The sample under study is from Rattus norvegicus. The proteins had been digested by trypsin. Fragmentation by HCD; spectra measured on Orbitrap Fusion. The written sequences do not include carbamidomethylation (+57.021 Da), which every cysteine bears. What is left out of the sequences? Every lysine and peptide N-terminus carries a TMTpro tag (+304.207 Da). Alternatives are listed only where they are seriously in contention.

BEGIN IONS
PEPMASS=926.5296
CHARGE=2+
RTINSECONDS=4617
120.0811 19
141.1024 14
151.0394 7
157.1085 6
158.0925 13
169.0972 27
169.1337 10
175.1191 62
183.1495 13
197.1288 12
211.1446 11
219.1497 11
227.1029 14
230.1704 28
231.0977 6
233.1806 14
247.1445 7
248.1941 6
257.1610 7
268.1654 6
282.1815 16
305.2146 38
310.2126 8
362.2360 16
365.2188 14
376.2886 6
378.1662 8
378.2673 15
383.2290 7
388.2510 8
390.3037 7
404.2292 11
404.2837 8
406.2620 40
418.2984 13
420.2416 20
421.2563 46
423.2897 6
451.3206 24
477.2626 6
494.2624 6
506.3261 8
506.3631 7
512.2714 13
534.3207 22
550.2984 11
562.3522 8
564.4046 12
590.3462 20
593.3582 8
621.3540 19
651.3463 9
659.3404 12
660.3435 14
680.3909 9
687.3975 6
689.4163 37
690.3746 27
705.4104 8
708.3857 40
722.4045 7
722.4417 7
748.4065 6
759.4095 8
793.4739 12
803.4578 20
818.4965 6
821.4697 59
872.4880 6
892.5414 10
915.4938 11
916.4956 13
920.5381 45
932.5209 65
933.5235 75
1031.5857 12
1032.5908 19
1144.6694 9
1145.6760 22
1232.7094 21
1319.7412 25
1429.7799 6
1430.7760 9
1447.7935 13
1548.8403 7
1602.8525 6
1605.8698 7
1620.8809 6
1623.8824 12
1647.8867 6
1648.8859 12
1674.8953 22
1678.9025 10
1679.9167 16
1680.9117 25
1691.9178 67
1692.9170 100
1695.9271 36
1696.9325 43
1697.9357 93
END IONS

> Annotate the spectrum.
y(1) = 175.1191 | y(3) = 421.2563 | y(4) = 550.2984 | y(5) = 651.3463 | y(8) = 932.5209 | y(9) = 1031.5857 | y(10) = 1144.6694 | b(1) = 406.2620 | b(2) = 534.3207 | b(3) = 621.3540 | b(4) = 708.3857 | b(5) = 821.4697 | b(6) = 920.5381 | y(1)-18 = 157.1085 | y(1)-17 = 158.0925 | y(2)-17 = 257.1610 | y(3)-17 = 404.2292 | y(8)-17 = 915.4938 | y(13)-17 = 1429.7799 | b(4)-18 = 690.3746 | b(5)-18 = 803.4578 | a(1) = 378.2673 | a(2) = 506.3261 | a(3) = 593.3582 | a(4) = 680.3909 | a(5) = 793.4739 | a(6) = 892.5414 | int. VPA = 268.1654 | int. PAL = 282.1815 | int. LVP = 310.2126 | int. TEF = 378.1662 | int. PALT = 383.2290 | int. PALTE = 512.2714 | int. PALTEF = 659.3404 | F immonium = 120.0811 | intact tag = 305.2146 | y(8)-17 M+1 = 916.4956 | y(8) M+1 = 933.5235 | y(13)-17 M+1 = 1430.7760

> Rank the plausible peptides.
  TQSSLVPALTEFVR	0.99